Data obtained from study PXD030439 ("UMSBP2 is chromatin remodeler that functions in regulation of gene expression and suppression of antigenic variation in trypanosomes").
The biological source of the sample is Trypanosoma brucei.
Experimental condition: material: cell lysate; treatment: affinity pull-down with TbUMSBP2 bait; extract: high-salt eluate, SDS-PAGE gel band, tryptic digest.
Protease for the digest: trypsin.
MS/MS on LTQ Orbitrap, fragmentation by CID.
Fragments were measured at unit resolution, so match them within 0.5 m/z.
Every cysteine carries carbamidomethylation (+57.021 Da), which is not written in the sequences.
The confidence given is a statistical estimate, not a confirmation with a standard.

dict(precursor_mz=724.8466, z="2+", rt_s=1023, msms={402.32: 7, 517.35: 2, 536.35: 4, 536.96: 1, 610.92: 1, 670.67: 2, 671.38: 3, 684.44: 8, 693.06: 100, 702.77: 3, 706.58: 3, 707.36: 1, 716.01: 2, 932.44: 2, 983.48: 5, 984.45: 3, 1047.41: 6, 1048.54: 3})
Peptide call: TM[+15.9949]ETRAPEDLNR (90%)
Calculated monoisotopic mass: 1447.6725 Da
Matched intensity: 18%
Annotated peaks:
y3	402.32
y4	517.35
y9²⁺	536.35
b6	706.58
b8	932.44
b9	1047.41
prec-H2O²⁺	716.01
b9 isotope	1048.54